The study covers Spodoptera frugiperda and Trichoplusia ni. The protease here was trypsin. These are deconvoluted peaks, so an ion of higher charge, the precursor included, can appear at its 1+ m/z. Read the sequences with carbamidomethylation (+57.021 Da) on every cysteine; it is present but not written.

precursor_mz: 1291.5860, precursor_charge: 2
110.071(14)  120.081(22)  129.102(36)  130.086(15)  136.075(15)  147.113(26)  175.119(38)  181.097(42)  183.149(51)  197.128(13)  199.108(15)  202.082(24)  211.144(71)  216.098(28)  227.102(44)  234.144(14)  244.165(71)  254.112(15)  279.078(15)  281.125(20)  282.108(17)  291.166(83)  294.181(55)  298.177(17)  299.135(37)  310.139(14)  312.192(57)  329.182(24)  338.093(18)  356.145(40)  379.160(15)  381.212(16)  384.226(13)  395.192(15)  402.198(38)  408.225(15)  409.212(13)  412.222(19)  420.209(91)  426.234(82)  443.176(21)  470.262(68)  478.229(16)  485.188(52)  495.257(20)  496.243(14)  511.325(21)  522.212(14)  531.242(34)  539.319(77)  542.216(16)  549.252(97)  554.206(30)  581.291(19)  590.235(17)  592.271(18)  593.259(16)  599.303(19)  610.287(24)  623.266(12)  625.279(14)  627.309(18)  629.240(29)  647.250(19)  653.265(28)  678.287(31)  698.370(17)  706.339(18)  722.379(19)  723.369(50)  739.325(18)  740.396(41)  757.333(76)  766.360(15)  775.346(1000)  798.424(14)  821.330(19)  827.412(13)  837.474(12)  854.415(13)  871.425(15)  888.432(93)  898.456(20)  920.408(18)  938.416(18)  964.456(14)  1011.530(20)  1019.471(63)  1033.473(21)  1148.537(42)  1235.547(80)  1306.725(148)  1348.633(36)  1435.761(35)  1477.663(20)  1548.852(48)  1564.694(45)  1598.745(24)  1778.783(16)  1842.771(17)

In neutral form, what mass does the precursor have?
The m/z less the proton mass (1.00728), all multiplied by 2, is 2581.157 Da.

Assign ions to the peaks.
[(775.35, "y7"), (549.25, "y5"), (888.43, "y8"), (420.21, "y4"), (291.17, "y3"), (426.23, "internal PLTN"), (1235.55, "y11"), (539.32, "internal PLTNI"), (757.33, "y7-H2O"), (211.14, "internal PL"), (1019.47, "y9"), (312.19, "internal PLT"), (294.18, "internal PLT-H2O"), (485.19, "internal PEEE"), (183.15, "internal PL-CO"), (723.37, "b7-NH3"), (1564.69, "y14"), (227.10, "internal PE"), (740.40, "b7"), (356.15, "internal PEE"), (402.20, "y4-H2O"), (299.14, "b3"), (129.10, "y1-H2O"), (1348.63, "y12"), (531.24, "y5-H2O"), (678.29, "y6"), (629.24, "internal PEEEGS"), (216.10, "internal TN"), (147.11, "y1"), (202.08, "b2"), (610.29, "b6-NH3"), (329.18, "internal LTN"), (281.13, "b3-H2O"), (495.26, "b5-H2O"), (1477.66, "y13"), (722.38, "b7-H2O"), (412.22, "b4"), (627.31, "b6"), (282.11, "b3-NH3"), (1842.77, "y16"), (298.18, "internal SPL"), (1778.78, "y16-CH4SO"), (130.09, "y1-NH3"), (199.11, "internal PE-CO"), (871.43, "b8"), (395.19, "b4-NH3"), (234.14, "y2"), (496.24, "b5-NH3"), (854.42, "b8-NH3"), (384.23, "a4")]

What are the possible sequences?
- NSPLTNIMM[Oxidation]SELSEMIPEEEGSK (confidence 0.95)

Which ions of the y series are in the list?
y1, y2, y3, y4, y5, y6, y7, y8, y9, y11, y12, y13, y14 and y16.

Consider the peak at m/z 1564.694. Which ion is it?
Peak m/z 1564.694 -> y14: the last 14 residues (SELSEMIPEEEGSK), charge 1+.

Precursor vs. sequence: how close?
Against the calculated m/z of 1291.5872, the error is -0.9 ppm.

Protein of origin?
Eukaryotic translation initiation factor 3 subunit H (LOC126911027, A0A2H1UZY3, Spodoptera frugiperda), residues 187 to 209; it is shared, with other genes numbering 1.